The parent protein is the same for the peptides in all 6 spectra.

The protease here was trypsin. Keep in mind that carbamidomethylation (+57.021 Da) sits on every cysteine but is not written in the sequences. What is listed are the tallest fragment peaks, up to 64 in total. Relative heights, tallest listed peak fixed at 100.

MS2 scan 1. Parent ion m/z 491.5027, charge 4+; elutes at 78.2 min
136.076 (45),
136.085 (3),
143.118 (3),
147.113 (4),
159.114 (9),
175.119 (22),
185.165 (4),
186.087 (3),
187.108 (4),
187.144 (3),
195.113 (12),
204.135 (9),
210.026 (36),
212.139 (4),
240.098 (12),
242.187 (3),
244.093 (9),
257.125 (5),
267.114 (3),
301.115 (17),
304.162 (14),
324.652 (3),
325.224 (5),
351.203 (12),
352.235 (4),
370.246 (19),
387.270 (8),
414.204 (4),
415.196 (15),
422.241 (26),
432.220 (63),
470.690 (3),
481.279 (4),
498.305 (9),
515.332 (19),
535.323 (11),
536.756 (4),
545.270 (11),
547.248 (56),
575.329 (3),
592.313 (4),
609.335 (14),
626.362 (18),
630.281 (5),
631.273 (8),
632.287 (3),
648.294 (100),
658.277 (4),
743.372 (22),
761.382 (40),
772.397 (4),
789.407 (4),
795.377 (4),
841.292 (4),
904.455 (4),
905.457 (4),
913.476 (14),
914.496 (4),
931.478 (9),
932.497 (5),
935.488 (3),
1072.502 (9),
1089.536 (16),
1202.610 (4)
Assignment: KIQQQYDQGLLTDQER
How sure: confident
Other contenders: n/a
Interpreted peaks: 136.076: Imm-Y, 175.119: y1, 186.087: QG internal, 242.187: b2, 244.093: DQ internal, 257.125: QQ internal, 301.115: DQG internal, 304.162: y2, 324.652: y5 2+, 352.235: b3-H2O, 370.246: b3, 415.196: y3-NH3, 432.220: y3, 481.279: b4-NH3, 498.305: b4, 536.756: b9-NH3 2+, 545.270: b9 2+, 547.248: y4, 609.335: b5-NH3, 626.362: b5, 630.281: y5-H2O, 631.273: y5-NH3, 648.294: y5, 743.372: y6-H2O, 761.382: y6, 772.397: b6-NH3, 904.455: b7, 905.457: b7 M+1, 913.476: y8-H2O, 931.478: y8, 1072.502: b9-NH3, 1089.536: b9, 1202.610: b10

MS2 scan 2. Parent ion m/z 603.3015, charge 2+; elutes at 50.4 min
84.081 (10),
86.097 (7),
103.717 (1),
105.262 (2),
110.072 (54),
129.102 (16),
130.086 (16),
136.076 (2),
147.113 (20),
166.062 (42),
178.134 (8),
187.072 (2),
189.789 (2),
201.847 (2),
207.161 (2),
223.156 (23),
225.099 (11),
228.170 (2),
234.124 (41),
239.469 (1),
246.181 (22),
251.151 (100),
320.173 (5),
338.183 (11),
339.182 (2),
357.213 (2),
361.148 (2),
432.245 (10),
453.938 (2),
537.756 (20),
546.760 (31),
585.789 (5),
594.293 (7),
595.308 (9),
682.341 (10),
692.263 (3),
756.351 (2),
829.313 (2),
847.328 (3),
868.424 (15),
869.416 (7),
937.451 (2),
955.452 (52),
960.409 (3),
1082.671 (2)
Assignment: IHSWSYGEVK
How sure: confident
Other contenders: n/a
Interpreted peaks: 84.081: Imm-K-NH3, 86.097: Imm-L/I, 110.072: Imm-H, 129.102: y1-H2O, 130.086: y1-NH3, 136.076: Imm-Y, 147.113: y1, 187.072: GE internal, 223.156: a2, 225.099: HS internal, 228.170: y2-H2O, 246.181: y2, 251.151: b2, 320.173: b3-H2O, 338.183: b3, 357.213: y3-H2O, 361.148: SWS internal, 432.245: y4, 537.756: y9-H2O 2+, 546.760: y9 2+, 594.293: p-H2O 2+, 595.308: y5, 682.341: y6, 756.351: b6-H2O, 868.424: y7, 937.451: y8-H2O, 955.452: y8

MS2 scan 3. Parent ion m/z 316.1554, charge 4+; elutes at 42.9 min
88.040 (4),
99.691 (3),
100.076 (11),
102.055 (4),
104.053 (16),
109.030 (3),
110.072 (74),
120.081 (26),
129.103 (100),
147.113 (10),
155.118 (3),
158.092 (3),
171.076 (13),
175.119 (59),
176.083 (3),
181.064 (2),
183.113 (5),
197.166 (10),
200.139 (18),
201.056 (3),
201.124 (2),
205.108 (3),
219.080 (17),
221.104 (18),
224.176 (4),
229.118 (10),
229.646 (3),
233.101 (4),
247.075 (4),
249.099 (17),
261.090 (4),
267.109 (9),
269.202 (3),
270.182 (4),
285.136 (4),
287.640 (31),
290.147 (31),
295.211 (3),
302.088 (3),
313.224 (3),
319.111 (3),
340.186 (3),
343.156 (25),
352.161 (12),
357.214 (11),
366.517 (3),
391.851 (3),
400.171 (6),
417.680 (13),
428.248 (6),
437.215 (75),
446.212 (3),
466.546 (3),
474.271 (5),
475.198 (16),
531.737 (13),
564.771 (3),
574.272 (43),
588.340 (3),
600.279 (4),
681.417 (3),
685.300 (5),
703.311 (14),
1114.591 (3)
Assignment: AKLDMEHFDR
How sure: confident
Other contenders: n/a
Interpreted peaks: 88.040: Imm-D, 102.055: Imm-E, 104.053: Imm-M, 110.072: Imm-H, 120.081: Imm-F, 158.092: y1-NH3, 175.119: y1, 183.113: b2-NH3, 200.139: b2, 201.124: LD-CO internal, 219.080: DM-CO internal, 229.118: LD internal, 247.075: DM internal, 249.099: EH-H2O internal, 261.090: ME internal, 267.109: EH internal, 285.136: HF internal, 287.640: y4 2+, 290.147: y2, 295.211: b3-H2O, 313.224: b3, 343.156: y5-H2O 2+, 352.161: y5 2+, 357.214: KLD internal, 417.680: y6 2+, 428.248: b4, 437.215: y3, 475.198: y7 2+, 531.737: y8 2+, 574.272: y4, 685.300: y5-H2O, 703.311: y5

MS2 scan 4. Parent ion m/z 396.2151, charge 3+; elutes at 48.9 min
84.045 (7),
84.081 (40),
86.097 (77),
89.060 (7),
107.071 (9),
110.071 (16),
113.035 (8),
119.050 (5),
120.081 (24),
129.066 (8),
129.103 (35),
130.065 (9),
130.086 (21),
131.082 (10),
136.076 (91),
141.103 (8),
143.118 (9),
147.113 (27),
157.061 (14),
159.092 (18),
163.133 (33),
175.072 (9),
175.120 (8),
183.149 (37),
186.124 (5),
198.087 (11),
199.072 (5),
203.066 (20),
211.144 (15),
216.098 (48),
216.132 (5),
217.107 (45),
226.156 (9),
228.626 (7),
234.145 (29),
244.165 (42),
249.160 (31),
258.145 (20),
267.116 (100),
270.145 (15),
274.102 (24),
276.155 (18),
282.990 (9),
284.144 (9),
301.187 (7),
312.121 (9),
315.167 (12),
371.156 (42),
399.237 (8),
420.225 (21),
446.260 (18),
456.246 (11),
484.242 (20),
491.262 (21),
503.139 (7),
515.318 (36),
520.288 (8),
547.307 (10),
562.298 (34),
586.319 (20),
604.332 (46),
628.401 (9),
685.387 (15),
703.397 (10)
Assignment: SDAPIVGTGIEK
How sure: confident
Other contenders: n/a
Interpreted peaks: 84.045: Imm-E-H2O, 84.081: Imm-K-NH3, 86.097: Imm-L/I, 129.103: y1-H2O, 130.086: y1-NH3, 147.113: y1, 175.072: a2, 198.087: GTG-H2O internal, 203.066: b2, 216.098: GTG internal, 258.145: y2-H2O, 274.102: b3, 276.155: y2, 315.167: VGTG internal, 371.156: b4, 446.260: y4, 456.246: a5, 484.242: b5, 547.307: y5, 586.319: y6-H2O, 604.332: y6, 685.387: y7-H2O, 703.397: y7

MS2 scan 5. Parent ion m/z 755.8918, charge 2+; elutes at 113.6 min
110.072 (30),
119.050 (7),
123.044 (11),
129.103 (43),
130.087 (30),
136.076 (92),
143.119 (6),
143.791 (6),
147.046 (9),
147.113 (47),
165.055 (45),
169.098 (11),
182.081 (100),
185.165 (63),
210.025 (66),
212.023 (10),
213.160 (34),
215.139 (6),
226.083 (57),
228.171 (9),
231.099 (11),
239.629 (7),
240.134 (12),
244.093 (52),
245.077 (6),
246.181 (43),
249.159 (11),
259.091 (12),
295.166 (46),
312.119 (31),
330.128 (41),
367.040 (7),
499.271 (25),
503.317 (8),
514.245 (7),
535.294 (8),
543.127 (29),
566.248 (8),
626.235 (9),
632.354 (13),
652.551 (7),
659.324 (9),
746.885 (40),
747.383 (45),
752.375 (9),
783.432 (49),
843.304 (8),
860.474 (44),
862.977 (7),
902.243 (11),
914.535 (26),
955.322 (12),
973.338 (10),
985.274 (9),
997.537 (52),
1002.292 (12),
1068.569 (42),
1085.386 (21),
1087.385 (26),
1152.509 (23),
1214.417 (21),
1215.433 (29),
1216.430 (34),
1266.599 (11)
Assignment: EEALAHLDESGIVK
How sure: confident
Other contenders: n/a
Interpreted peaks: 110.072: Imm-H, 129.103: y1-H2O, 130.087: y1-NH3, 147.113: y1, 228.171: y2-H2O, 231.099: a2, 246.181: y2, 259.091: b2, 312.119: b3-H2O, 330.128: b3, 499.271: y9 2+, 503.317: y5, 514.245: b5, 632.354: y6, 746.885: p-H2O 2+, 747.383: y7, 860.474: y8, 997.537: y9, 1068.569: y10, 1152.509: b11

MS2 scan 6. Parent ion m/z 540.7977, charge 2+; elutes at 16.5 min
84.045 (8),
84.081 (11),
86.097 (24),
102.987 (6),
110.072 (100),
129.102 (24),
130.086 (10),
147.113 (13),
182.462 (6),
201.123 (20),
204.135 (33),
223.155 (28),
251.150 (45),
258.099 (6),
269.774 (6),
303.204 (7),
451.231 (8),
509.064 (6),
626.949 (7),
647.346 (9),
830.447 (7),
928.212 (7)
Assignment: HLAEPVMVGK
How sure: confident
Other contenders: n/a
Interpreted peaks: 84.045: Imm-E-H2O, 84.081: Imm-K-NH3, 86.097: Imm-L/I, 110.072: Imm-H, 129.102: y1-H2O, 130.086: y1-NH3, 147.113: y1, 204.135: y2, 223.155: a2, 251.150: b2, 303.204: y3, 451.231: b4, 647.346: b6, 830.447: y8

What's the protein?
Bifunctional DNA-directed RNA polymerase subunit beta-beta' (rpoBC, O25806, Helicobacter pylori).